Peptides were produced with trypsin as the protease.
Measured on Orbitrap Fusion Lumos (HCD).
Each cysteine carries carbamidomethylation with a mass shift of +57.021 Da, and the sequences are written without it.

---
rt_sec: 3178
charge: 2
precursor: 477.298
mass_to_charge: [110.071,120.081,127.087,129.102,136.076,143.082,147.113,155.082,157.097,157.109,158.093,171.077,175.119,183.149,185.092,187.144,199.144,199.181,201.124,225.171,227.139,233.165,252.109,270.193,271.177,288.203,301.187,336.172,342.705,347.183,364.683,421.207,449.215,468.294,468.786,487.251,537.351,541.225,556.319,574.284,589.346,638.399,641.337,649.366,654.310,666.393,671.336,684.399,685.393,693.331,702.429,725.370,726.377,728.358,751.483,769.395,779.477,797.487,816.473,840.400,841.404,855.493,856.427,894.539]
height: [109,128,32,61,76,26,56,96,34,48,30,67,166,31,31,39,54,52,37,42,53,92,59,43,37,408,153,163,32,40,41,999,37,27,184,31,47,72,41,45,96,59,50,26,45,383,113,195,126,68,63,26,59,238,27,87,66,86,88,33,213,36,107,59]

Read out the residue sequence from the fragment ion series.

A neutral mass of 952.581 Da follows from the precursor at m/z 477.298 with charge 2+.

In the y series, reading runs from the C-terminus and begins at water plus a proton (19.018):
y1 175.119: +156.101 = R
y2 288.203: +113.084 = L/I
y 684.399: +396.196 = an open gap
y 797.487: +113.088 = L/I
The last y ion falls 156.10 short of MH+, which corresponds to R

b series, reading in from the N-terminus, initial value a proton (1.007):
b2 270.193: +269.186 = a gap consistent with L/I + R
b 537.351: +267.158 = an open gap
b 666.393: +129.042 = maybe E
b 779.477: +113.084 = L/I
From the final b ion to the whole peptide (MH+ minus water): 156.10 = R

That gives RL[267.158 Da][129.042 Da]LR; these steps do not settle the rest. Any L could be I.

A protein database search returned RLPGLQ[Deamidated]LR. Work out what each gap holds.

267.158 Da is PGL, whose residues add up to 267.158.
129.042 Da is Q[Deamidated], whose residues add up to 129.043.
Calculated mass 952.582 Da; observed 952.581 Da.

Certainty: very high
Fragment annotation: y2 at 288.203, b6 at 666.393, y6 at 684.399, prec-17^2+ at 468.786, y1 at 175.119, y7 at 797.487, b7 at 779.477, a6 at 638.399, y1-18 at 157.109, b5 at 537.351, b2 at 270.193, y2-17 at 271.177, y6^2+ at 342.705, y1-17 at 158.093, prec-18^2+ at 468.294, a7 at 751.483, b6-17 at 649.366